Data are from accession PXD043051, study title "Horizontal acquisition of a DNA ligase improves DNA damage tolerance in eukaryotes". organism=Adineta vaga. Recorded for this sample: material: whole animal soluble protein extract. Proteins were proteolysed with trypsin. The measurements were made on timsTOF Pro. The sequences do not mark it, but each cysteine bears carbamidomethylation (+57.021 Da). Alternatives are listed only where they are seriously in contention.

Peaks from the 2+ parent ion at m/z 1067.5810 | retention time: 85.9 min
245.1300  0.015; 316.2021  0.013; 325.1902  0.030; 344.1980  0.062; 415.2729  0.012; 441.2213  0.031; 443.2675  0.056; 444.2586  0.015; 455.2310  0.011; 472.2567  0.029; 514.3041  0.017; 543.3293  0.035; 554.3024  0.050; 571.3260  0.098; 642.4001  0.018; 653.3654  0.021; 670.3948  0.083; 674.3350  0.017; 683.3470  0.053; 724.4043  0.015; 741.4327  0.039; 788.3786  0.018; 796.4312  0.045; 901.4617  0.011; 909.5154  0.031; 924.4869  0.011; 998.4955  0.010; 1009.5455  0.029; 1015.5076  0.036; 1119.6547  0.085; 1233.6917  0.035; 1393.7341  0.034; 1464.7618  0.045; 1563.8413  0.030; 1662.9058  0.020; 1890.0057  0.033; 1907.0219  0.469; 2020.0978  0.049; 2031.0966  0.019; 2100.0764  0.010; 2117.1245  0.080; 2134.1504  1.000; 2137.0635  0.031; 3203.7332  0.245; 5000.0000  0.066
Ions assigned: 245.1300 internal PF, 325.1902 b3, 344.1980 internal PFV, 441.2213 y3, 443.2675 internal PFVV, 444.2586 a4, 455.2310 b4-NH3, 472.2567 b4, 514.3041 internal PFVVA, 543.3293 a5, 554.3024 y4, 571.3260 b5, 642.4001 a6, 653.3654 b6-NH3, 670.3948 b6, 674.3350 internal PFVVAC, 683.3470 y5, 724.4043 b7-NH3, 741.4327 b7, 796.4312 y6, 901.4617 b8, 909.5154 y7, 1015.5076 b9, 1119.6547 y9, 1233.6917 y10, 1393.7341 y11, 1464.7618 y12, 1563.8413 y13, 1662.9058 y14, 1890.0057 y16-NH3, 1907.0219 y16, 2020.0978 y17, 2134.1504 precursor
Leading candidate: NLPFVVACNPLLLELHER 99%
PTMs: only the fixed ones | Theoretical neutral mass: 2133.1405 Da | Mass error: +3.3 ppm | Explained intensity: 83% | Bonds covered: 14 of 17 | Order not fixed by the main ion series: P10-L11, H16-R18